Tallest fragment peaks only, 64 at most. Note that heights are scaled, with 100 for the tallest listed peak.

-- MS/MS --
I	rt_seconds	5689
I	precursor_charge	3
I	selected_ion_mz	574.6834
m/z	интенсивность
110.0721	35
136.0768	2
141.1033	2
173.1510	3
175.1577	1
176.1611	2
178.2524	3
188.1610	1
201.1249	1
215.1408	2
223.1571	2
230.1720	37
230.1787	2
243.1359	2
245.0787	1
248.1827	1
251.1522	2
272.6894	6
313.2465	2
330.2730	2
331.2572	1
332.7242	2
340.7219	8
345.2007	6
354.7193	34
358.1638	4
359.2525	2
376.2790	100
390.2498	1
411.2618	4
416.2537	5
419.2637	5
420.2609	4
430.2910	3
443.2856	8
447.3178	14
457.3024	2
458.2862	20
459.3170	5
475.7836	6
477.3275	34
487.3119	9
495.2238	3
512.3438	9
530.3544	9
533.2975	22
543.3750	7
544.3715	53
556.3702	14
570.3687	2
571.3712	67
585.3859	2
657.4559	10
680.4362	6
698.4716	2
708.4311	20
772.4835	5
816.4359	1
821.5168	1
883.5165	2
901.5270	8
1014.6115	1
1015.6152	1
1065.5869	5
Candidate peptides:
- (tmt)-DLLHIEDLPAK(tmt) - confident
Elemental formula: C73[13C]8H134N16[15N]2O22; Calculated monoisotopic mass: 1721.0129 Da; Precursor error: +9.0 ppm; Share of listed intensity explained: 77%; Protein: Aspartate carbamoyltransferase catalytic subunit (pyrB, B8FT13); Protein positions: 7-17; Neutral mass: 1721.028 Da; Order not shown by the fragments: none
Peak assignments:
110.07: immonium H
215.14: int(IE-CO)
223.16: int(LH-CO)
230.17: tag ion
243.14: int(IE)
245.08: int(ED)
251.15: int(LH)
272.69: y3^2
345.20: b1
354.72: b4^2
358.16: int(IED)
359.25: y1-NH3
376.28: y1
411.26: b5^2
430.29: a2
447.32: y2
458.29: b2
475.78: b6^2
495.22: int(HIED)
533.30: b7^2
543.38: a3
544.37: y3
571.37: b3
657.46: y4
680.44: a4
708.43: b4
772.48: y5
821.52: b5
883.52: y6-H2O
901.53: y6
1014.61: y7
1015.62: y7 M+1
1065.59: b7

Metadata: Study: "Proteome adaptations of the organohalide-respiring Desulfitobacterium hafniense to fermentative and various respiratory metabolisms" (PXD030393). The sample was prepared from Desulfitobacterium hafniense DCB-2. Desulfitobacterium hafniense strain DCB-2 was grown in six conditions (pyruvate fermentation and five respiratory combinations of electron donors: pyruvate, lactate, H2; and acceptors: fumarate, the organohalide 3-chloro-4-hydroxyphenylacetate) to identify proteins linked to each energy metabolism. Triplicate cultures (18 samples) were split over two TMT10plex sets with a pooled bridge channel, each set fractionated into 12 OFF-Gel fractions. The sample: strain: DCB-2; material: cells; extract: OFF-Gel peptide fraction; fraction: 02. Cleaved with trypsin. How were the spectra acquired? On Orbitrap Fusion Lumos, using HCD.